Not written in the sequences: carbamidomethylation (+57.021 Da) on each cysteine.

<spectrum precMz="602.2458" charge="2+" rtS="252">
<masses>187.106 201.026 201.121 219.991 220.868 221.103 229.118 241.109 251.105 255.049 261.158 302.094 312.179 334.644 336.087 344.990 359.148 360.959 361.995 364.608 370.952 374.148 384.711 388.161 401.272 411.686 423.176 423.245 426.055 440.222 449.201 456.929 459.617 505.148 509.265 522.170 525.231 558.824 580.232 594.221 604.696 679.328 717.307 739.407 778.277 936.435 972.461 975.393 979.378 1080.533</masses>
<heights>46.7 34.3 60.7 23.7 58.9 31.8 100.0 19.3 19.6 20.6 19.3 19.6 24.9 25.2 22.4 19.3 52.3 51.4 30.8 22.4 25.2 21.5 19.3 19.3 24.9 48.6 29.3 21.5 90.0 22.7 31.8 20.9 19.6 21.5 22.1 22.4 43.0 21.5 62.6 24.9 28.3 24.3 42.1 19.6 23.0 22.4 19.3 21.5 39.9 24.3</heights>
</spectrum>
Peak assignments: y3 (449.20), y4 (580.23), y5 2+ (359.15), y7 (975.39), b2 (229.12), a2 (201.12)
Peptide: DLEEHMCNR (probable, 90%)
Precursor mass error: -3.2 ppm | Intensity explained: 21% | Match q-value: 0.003 | Source protein: Eukaryotic translation initiation factor 4E (PF3D7_0315100, O97266) | Neutral mass: 1202.477 Da | Residues whose order the peaks leave open: D1-L2, C7-R9

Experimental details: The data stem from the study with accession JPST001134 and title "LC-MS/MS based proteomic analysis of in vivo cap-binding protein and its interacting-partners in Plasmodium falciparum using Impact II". Organism of origin: Plasmodium falciparum 3D7. Experimental condition: strain: 3D7. Protease for the digest: trypsin. Tandem mass spectra were obtained on impact II.